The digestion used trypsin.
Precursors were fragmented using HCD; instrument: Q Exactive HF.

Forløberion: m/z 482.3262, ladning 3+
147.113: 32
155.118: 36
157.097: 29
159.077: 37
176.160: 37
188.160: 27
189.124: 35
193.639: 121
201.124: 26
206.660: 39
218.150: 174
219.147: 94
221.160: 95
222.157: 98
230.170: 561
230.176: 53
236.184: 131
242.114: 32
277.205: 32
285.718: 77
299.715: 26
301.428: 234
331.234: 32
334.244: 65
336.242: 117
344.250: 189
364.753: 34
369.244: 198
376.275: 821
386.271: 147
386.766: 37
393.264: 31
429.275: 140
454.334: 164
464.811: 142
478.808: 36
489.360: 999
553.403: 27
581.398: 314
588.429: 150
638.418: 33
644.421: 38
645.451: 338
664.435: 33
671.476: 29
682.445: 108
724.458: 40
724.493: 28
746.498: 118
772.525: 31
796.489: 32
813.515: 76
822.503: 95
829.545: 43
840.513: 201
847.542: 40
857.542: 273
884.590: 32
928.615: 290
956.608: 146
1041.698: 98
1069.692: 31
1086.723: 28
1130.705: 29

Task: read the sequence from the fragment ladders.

From precursor m/z 482.3262 and charge 3+, the neutral mass comes to 1443.957 Da.

Series: y; read from: C-terminus; start: water plus a proton (19.018):
y1 376.275: +357.257 = K(+229.16)
y2 489.360: +113.085 = L/I
y3 588.429: +99.069 = V
y4 645.451: +57.022 = G
y5 746.498: +101.047 = T
y6 847.542: +101.044 = T
Gap from the last y ion to MH+: 597.42 = a stretch of undetermined residues

b ions, from the N-terminus, starting at a proton (1.007):
b1 386.271: +385.264 = R with the terminal +229.16
b 857.542: +471.271 = a stretch of undetermined residues
b 956.608: +99.066 = V
b 1069.692: +113.084 = L/I
Whole peptide (MH+, less water) minus the last b ion: 357.26 = K(+229.16)

b 386.271 plus y 847.542 differs from the neutral mass plus two protons by 212.16 = a gap that could be L/I + V

What the steps support is [+229.1629]-R<212.16>TTGVLK[+229.1629]; they leave the rest open. Each L may be isoleucine.

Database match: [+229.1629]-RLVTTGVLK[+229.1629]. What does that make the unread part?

LV weighs 212.152, for the gap of 212.16.
The whole peptide comes to 1443.954 Da, against 1443.957 measured.

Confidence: confident
Peak assignments: 489.360 [y2] | 376.275 [y1] | 230.170 [tag ion] | 645.451 [y4] | 581.398 [b3-NH3] | 928.615 [a7] | 857.542 [b6] | 840.513 [b6-NH3] | 588.429 [y3] | 386.271 [b1] | 956.608 [b7] | 429.275 [b6²⁺] | 193.639 [b1²⁺] | 746.498 [y5] | 682.445 [b4-NH3] | 1041.698 [a8] | 829.545 [a6] | 847.542 [y6] | 159.077 [int TG] | 478.808 [b7²⁺] | 1069.692 [b8] | 157.097 [int GV] | 299.715 [b3²⁺] | 201.124 [int VT]